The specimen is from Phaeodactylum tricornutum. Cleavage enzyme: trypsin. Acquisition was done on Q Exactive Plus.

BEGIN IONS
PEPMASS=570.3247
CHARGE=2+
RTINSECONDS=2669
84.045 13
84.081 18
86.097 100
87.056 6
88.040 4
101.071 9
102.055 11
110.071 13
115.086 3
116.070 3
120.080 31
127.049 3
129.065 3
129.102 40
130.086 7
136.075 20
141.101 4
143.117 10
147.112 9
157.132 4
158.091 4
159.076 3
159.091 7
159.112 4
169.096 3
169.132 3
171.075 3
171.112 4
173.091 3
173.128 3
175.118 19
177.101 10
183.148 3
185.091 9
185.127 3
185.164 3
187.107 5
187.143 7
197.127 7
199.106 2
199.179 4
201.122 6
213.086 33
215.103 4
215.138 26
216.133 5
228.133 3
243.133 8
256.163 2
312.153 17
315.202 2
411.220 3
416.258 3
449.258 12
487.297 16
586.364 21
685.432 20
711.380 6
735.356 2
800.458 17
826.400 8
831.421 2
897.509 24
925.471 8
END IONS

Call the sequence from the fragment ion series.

The 2+ precursor at m/z 570.3247 corresponds to a neutral mass of 1138.635 Da.

y-ion series, C-terminus onward, starting at 19.018 (water plus a proton):
y1 175.118: +156.100 = R
y3 416.258: +241.140 = a gap, perhaps L/I + Q
y4 487.297: +71.039 = A
y5 586.364: +99.067 = V
y6 685.432: +99.068 = V
y7 800.458: +115.026 = D
y8 897.509: +97.051 = P
Last y ion to MH+: 242.13 = a gap, perhaps E + L/I, or K + N

What the steps support is {242.13}PDVVA{241.140}R; they leave the rest open.

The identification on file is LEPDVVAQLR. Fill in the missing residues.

Gap 242.13 -> LE (242.127)
Gap 241.140 -> QL (241.143)
The whole peptide comes to 1138.635 Da, against 1138.635 measured.

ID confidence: 0.99
Ion assignments:
| m/z | ion |
|---|---|
| 84.045 | immonium E-18 |
| 86.097 | immonium L/I |
| 88.040 | immonium D |
| 101.071 | immonium Q |
| 102.055 | immonium E |
| 143.117 | internal-VA-28 |
| 158.091 | y1-17 |
| 171.112 | internal-VA |
| 175.118 | y1 |
| 185.091 | internal-PD-28 |
| 187.107 | internal-DV-28 |
| 213.086 | internal-PD |
| 215.103 | internal-DV |
| 215.138 | a2 |
| 243.133 | b2 |
| 312.153 | internal-PDV |
| 411.220 | internal-PDVV |
| 416.258 | y3 |
| 449.258 | y8^2 |
| 487.297 | y4 |
| 586.364 | y5 |
| 685.432 | y6 |
| 800.458 | y7 |
| 897.509 | y8 |